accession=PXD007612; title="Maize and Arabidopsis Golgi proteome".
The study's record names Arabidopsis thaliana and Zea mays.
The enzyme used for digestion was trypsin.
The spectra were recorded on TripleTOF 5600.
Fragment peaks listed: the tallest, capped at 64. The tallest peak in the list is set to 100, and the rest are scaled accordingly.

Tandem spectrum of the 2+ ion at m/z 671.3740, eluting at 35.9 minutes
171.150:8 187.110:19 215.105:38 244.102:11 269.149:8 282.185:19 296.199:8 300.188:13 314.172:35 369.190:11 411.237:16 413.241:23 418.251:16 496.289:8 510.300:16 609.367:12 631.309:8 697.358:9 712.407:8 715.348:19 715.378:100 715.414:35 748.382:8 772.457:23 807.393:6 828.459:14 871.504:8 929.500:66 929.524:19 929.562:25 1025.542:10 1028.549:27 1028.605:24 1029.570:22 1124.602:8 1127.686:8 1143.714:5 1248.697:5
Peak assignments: y4+ = 418.251 | y7+ +PAE = 715.378 | y8+ +L = 828.459 | y9+ +T = 929.500 | y10+ +V = 1028.549 | y11+ +V = 1127.686 | b2+ +DV = 215.105 | b3+ +V = 314.172 | b4+ +V = 413.241 | y7-H2O+ = 697.358 | b5-H2O+ = 496.289 | b6-H2O+ = 609.367 | a2+ = 187.110 | LPA internal = 282.185 | VVT internal = 300.188
Peptide: DVVVTLPAEATAR - 0.99
PTMs: none
Molecular formula: C58H100N16O20
Error: +2.6 ppm
Intensity explained: 56%
Bonds covered: 6 of 12
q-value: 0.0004
Protein: Protein ECERIFERUM 26-like (CER26L_1, A0A317Y9B9)
Species: Zea mays
Measured neutral mass: 1340.733 Da
Stretches of unproven order: D1-V2, P7-E9, A10-R13